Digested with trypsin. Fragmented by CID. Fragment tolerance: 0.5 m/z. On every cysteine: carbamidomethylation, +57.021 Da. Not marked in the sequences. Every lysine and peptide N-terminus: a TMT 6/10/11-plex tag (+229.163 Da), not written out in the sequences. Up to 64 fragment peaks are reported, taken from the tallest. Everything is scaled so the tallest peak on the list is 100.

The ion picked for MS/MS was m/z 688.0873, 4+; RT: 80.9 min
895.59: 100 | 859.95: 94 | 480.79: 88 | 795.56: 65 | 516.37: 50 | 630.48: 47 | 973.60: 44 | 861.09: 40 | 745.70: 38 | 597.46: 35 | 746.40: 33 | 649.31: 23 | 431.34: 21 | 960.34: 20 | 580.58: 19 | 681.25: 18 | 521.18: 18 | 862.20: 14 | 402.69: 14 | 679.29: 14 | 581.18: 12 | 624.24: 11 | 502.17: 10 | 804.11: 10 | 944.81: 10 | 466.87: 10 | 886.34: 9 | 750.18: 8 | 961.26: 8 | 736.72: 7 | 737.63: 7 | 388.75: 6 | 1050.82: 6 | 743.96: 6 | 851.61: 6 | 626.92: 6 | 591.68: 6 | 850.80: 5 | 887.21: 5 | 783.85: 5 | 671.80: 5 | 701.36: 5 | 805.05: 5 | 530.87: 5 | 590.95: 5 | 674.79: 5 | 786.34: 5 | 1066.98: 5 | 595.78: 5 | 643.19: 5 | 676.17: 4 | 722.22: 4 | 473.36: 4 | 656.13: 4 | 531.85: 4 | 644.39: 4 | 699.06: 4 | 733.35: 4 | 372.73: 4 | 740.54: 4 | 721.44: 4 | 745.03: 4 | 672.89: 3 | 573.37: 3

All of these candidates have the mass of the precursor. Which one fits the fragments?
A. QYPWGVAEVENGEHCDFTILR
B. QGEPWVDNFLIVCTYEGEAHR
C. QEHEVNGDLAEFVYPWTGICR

A - QYPWGVAEVENGEHCDFTILR. Number of matched b and y ions: 22 for A, 3 for B and 2 for C.

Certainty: 99%
Peak labels: b4^2 402.69 | b6^2 480.79 | y4 502.17 | b7^2 516.37 | b2 521.18 | y15^3 597.46 | y10^2 624.24 | y16^3 630.48 | y5 649.31 | y11^2 681.25 | y12^2 745.70 | y13^2 795.56 | y14^2 859.95 | y15-18^2 886.34 | y15^2 895.59 | y16^2 944.81 | b6 960.34 | b6 iso1 961.26 | y17^2 973.60 | b16^2 1050.82